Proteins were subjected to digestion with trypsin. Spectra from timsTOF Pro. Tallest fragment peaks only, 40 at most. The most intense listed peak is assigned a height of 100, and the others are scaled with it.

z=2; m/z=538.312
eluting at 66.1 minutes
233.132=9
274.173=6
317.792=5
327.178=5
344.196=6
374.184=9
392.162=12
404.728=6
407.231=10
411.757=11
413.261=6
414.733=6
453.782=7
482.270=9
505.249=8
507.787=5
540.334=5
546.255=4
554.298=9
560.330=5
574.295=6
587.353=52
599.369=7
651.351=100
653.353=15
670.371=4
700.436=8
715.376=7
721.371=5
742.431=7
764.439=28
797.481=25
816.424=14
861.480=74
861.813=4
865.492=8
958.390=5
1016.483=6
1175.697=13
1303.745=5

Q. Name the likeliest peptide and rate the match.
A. LTPLPFM[+15.9949]IK
Confidence: almost certain
Also possible: -

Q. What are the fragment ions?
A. {"internal PFM[+15.9949]": 392.162, "y3": 407.231, "internal LPFM[+15.9949]": 505.249, "y4": 554.298, "y5-CH4SO": 587.353, "y5": 651.351, "y6-CH4SO": 700.436, "y6": 764.439, "b7": 816.424, "y7": 861.480}

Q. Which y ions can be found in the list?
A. y3, y4, y5, y6 and y7.

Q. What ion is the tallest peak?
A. m/z 651.351, ion y5, the last 5 residues (PFMIK), charge 1+.

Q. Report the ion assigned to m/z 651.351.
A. The peak at m/z 651.351 belongs to y5, i.e. the last 5 residues (PFMIK), charge 1+.

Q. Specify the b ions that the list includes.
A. b7.